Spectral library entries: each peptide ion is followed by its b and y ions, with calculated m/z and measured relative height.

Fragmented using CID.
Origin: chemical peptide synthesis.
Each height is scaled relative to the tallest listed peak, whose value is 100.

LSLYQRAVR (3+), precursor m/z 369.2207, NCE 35
    173.116, 7% y3++
    175.119, 2% y1
    201.123, 11% b2
    251.166, 1% y4++
    274.187, 1% y2
    314.207, 1% b3
    315.196, 2% y5++
    345.224, 1% y3
    381.219, 1% b6++
    396.727, 19% y6++
    453.269, 100% y7++
    466.272, 1% b8++
    477.271, 1% b4
    496.785, 55% y8++
    501.326, 1% y4
    605.329, 1% b5
    629.384, 1% y5
    761.430, 1% b6
    832.468, 1% b7

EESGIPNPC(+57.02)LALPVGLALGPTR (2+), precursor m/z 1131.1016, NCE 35
    346.124, 1% b3
    373.219, 2% y3
    403.146, 1% b4
    430.241, 7% y4
    516.230, 5% b5
    543.325, 5% y5
    613.283, 1% b6
    614.362, 9% y6
    639.401, 1% y13++
    719.416, 1% y14++
    727.326, 5% b7
    727.446, 5% y7
    767.942, 16% y15++
    784.468, 13% y8
    824.378, 1% b8
    873.490, 50% y17++
    883.536, 2% y9
    930.032, 3% y18++
    958.543, 3% y19++
    980.589, 100% y10
    984.409, 2% b9
    1002.059, 6% y20++
    1066.580, 1% y21++
    1093.673, 26% y11
    1097.493, 5% b10
    1164.710, 21% y12
    1168.530, 6% b11
    1277.794, 6% y13
    1281.614, 21% b12
    1378.667, 1% b13
    1437.825, 2% y14
    1477.736, 3% b14
    1534.757, 35% b15
    1534.877, 35% y15
    1647.841, 3% b16
    1648.920, 5% y16
    1718.878, 2% b17
    1745.973, 34% y17
    1831.962, 3% b18
    1859.057, 1% y18
    1888.984, 1% b19
    1916.079, 1% y19
    1986.036, 1% b20

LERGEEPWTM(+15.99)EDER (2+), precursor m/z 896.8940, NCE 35
    304.162, 100% y2
    399.235, 10% b3
    419.188, 10% y3
    456.257, 2% b4
    499.241, 1% b8++
    548.231, 3% y4
    585.299, 32% b5
    623.282, 1% b10++
    669.269, 1% y10++
    695.266, 3% y5
    714.342, 82% b6
    775.831, 31% y12++
    796.314, 4% y6
    809.838, 1% b13++
    811.394, 2% b7
    840.352, 2% y13++
    982.393, 2% y7
    997.474, 11% b8
    1079.446, 50% y8
    1098.521, 5% b9
    1208.489, 14% y9
    1245.557, 3% b10
    1337.531, 1% y10
    1374.599, 7% b11
    1394.553, 11% y11
    1489.626, 99% b12
    1550.654, 1% y12
    1618.669, 9% b13

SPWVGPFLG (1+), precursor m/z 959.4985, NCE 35
    336.192, 4% y3
    371.171, 9% b3
    433.245, 16% y4
    470.240, 18% b4
    490.266, 45% y5
    527.261, 17% b5
    589.334, 42% y6
    624.314, 2% b6
    771.382, 17% b7
    775.414, 34% y7
    872.466, 4% y8
    884.466, 100% b8

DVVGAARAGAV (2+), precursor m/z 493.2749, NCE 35
    189.123, 5% y2
    215.103, 30% b2
    246.145, 2% y3
    272.664, 1% y6++
    308.182, 1% y7++
    314.171, 24% b3
    317.182, 10% y4
    336.693, 1% y8++
    371.193, 7% b4
    386.227, 100% y9++
    399.217, 4% b9++
    434.735, 60% b10++
    442.230, 23% b5
    473.283, 13% y5
    513.267, 7% b6
    544.320, 37% y6
    615.357, 15% y7
    669.368, 18% b7
    672.379, 90% y8
    740.405, 6% b8
    771.447, 36% y9
    797.426, 13% b9
    868.464, 20% b10
    870.516, 1% y10

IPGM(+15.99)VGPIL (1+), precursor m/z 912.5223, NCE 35
    268.166, 1% b3
    342.239, 6% y3
    399.260, 7% y4
    415.201, 15% b4
    498.329, 14% y5
    514.269, 35% b5
    571.291, 32% b6
    645.364, 2% y6
    668.344, 20% b7
    702.385, 7% y7
    781.428, 100% b8
    799.438, 40% y8

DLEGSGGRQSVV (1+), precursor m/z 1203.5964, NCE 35
    358.161, 1% b3
    415.182, 1% b4
    432.245, 1% y4
    502.214, 1% b5
    559.236, 1% b6
    588.346, 1% y5
    616.257, 1% b7
    645.368, 1% y6
    702.389, 2% y7
    772.358, 7% b8
    789.421, 2% y8
    846.443, 46% y9
    900.417, 2% b9
    975.485, 2% y10
    987.449, 3% b10
    1086.517, 8% b11
    1088.569, 100% y11